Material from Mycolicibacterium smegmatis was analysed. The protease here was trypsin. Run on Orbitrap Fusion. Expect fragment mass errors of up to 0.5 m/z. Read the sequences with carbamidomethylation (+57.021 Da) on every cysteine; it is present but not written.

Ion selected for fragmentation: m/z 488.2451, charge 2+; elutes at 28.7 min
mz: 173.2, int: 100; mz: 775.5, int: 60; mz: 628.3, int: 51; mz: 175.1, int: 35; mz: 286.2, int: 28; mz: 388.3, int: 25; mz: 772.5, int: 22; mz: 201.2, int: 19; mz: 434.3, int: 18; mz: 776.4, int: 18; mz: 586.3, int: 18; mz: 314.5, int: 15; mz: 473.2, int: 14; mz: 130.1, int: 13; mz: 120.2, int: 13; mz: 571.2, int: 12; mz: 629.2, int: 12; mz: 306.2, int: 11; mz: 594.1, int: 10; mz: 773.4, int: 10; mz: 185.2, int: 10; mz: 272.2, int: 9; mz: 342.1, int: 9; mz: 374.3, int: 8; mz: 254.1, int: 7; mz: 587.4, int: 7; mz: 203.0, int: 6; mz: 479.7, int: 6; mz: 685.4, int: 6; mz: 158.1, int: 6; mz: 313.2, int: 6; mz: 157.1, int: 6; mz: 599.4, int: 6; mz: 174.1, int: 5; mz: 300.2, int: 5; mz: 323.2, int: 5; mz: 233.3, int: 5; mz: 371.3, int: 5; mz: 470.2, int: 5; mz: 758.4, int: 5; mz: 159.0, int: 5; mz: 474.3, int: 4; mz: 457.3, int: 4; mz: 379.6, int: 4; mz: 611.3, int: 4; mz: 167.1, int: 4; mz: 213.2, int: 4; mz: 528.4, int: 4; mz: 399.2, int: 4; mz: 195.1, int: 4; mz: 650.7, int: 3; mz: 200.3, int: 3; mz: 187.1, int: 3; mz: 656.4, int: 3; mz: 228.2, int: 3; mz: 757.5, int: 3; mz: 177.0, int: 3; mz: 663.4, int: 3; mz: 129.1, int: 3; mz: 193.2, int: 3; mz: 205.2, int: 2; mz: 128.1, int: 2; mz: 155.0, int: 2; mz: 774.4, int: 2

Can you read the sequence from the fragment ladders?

The precursor ion at m/z 488.2451 carries charge 2+, so its neutral mass is 974.476 Da.

Here is the y series, read from the C-terminus and starting from water plus a proton (19.018):
y1 175.1: +156.1 = R
y2 306.2: +131.1 = M
y3 434.3: +128.1 = K/Q
y4 571.2: +136.9 = H
y5 628.3: +57.1 = G
y6 775.5: +147.2 = F
Last y ion to MH+: 200.0 = a gap that may be A + E, or L/I + S, or T + V (this step gives no order)

From these steps alone: <gap 200.0>FGH(K/Q)MR.

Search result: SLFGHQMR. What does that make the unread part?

Gap 200.0 -> SL (200.116)
The peptide's calculated mass is 974.476 Da.

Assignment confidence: high
Interpreted peaks: y1 175.1; y2 306.2; y3 434.3; y4 571.2; y4++ 286.2; y5 628.3; y6 775.5; b2 201.2; y1-H2O 157.1; y1-NH3 158.1; y5-NH3 611.3; y6-NH3 758.4; a2 173.2; y6++ or b4-NH3 388.3; imm. F 120.2; y5 13C 629.2; y6 13C 776.4